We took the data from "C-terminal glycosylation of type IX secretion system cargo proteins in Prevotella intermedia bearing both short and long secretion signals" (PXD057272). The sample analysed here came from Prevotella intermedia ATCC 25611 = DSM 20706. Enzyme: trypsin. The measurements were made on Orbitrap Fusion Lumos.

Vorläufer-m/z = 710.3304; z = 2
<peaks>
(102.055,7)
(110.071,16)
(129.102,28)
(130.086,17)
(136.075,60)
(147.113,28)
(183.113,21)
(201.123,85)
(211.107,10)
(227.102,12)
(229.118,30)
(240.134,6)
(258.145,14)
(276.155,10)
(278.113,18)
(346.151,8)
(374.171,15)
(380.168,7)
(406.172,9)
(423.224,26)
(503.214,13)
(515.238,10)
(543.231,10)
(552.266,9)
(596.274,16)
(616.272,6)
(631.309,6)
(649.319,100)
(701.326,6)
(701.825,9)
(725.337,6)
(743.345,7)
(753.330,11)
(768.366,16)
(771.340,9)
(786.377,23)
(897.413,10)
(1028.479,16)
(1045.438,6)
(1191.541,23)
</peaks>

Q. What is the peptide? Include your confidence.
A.
* EVYNQHPEFEK 0.99

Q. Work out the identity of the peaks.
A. 649.319 y5; 201.123 a2; 136.075 Imm-Y; 229.118 b2; 129.102 y1-H2O; 147.113 y1; 423.224 y3; 1191.541 y9; 786.377 y6; 278.113 internal YN; 130.086 y1-NH3; 596.274 y9²⁺; 768.366 y6-H2O; 1028.479 y8; 110.071 Imm-H; 374.171 b3-H2O; 258.145 y2-H2O; 503.214 internal PEFE; 227.102 internal PE; 753.330 b6-H2O; 276.155 y2; 897.413 y7-NH3; 211.107 b2-H2O; 543.231 internal YNQH; 552.266 y4; 406.172 internal YNQ; 771.340 b6; 701.825 p-H2O²⁺ isotope; 102.055 a1; 380.168 internal NQH; 743.345 a6; 616.272 b5-H2O; 701.326 p-H2O²⁺; 631.309 y5-H2O